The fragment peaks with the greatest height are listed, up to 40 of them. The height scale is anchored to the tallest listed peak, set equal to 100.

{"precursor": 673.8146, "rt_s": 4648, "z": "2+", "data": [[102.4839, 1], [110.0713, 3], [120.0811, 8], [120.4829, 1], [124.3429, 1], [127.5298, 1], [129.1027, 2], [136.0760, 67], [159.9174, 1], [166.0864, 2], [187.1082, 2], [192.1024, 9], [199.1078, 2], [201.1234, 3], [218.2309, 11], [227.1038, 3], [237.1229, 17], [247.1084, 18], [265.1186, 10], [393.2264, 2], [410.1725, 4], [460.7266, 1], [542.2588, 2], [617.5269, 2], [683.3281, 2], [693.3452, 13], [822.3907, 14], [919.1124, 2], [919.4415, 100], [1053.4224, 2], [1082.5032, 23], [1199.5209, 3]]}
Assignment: YTYPENWRAF - 99%
Modifications: none
Theoretical neutral mass: 1345.6091 Da
Share of listed intensity explained: 86%
Bond coverage: 7 of 9
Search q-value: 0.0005
Stretches of unproven order: Y1-T2, N6-W7
Peak identities:
  120.0811 imm(F)
  136.0760 imm(Y)
  166.0864 y1
  199.1078 int PE-CO
  227.1038 int PE
  237.1229 y2
  247.1084 b2-H2O
  265.1186 b2
  393.2264 y3
  410.1725 b3-H2O
  683.3281 int PENWR
  693.3452 y5
  822.3907 y6
  919.4415 y7
  1082.5032 y8

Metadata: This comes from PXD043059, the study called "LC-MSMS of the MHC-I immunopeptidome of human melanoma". Species sampled: Homo sapiens. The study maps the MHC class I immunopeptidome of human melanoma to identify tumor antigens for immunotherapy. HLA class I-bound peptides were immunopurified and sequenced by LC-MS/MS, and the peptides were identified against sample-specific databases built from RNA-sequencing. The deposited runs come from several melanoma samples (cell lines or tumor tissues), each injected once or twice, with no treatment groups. Sample conditions: extract: MHC class I immunoprecipitated peptides. Peptides analyzed as is, no protease digest. Acquired on orbitrap.